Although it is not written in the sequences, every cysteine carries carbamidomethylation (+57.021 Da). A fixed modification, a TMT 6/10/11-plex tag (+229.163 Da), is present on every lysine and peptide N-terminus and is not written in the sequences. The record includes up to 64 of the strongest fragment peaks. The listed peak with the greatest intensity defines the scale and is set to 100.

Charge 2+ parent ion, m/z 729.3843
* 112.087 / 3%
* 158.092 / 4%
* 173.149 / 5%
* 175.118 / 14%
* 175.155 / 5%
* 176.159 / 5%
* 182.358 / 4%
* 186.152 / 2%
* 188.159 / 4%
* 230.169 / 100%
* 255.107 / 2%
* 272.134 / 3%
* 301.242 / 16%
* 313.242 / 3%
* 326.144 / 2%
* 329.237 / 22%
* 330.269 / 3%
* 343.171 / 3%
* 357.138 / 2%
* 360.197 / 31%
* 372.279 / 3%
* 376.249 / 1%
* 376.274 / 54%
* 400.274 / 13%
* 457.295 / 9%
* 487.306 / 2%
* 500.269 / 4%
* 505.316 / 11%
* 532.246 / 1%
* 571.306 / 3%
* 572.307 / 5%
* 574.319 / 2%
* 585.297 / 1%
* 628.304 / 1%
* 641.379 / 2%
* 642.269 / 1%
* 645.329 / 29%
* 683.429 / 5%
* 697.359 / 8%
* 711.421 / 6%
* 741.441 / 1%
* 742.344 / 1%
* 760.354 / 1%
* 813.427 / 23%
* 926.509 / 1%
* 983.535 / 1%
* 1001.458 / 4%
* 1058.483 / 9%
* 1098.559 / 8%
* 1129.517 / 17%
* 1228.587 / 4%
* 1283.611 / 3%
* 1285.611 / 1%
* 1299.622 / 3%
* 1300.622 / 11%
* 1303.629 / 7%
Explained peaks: 175.12: y1 +R; 360.20: y3 +AN; 532.25: y5 +GD; 645.33: y6 +L; 760.35: y7 +D; 1001.46: y10 +PSG; 1058.48: y11 +G; 1129.52: y12 +A; 329.24: b1 +V; 400.27: b2 +A; 457.30: b3 +G; 641.38: b5 +PS; 813.43: b7 +GD; 926.51: b8 +L; 983.54: b9 +G; 1098.56: b10 +D; 158.09: y1-NH3; 272.13: y2-NH3; 343.17: y3-NH3; 628.30: y6-NH3; 742.34: y7-H2O; 301.24: a1; 372.28: a2; 357.14: internal PSGD; 112.09: imm. R-NH3; 230.17: cleaved tag
Suggested sequence: VAGPSGDLGDANR
Assignment confidence: 0.99
PTMs: only the fixed ones | Precursor error: +4.6 ppm | Share of listed intensity explained: 65% | Cleavages seen: 10 of 12 | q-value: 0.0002 | Organism: Chlamydomonas reinhardtii

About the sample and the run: In terms of species, the sample is from Chlamydomonas reinhardtii. Experimental condition: method: TMT 6-plex, Q Exactive Plus. The sample was digested using trypsin. Peptide fragmentation: HCD.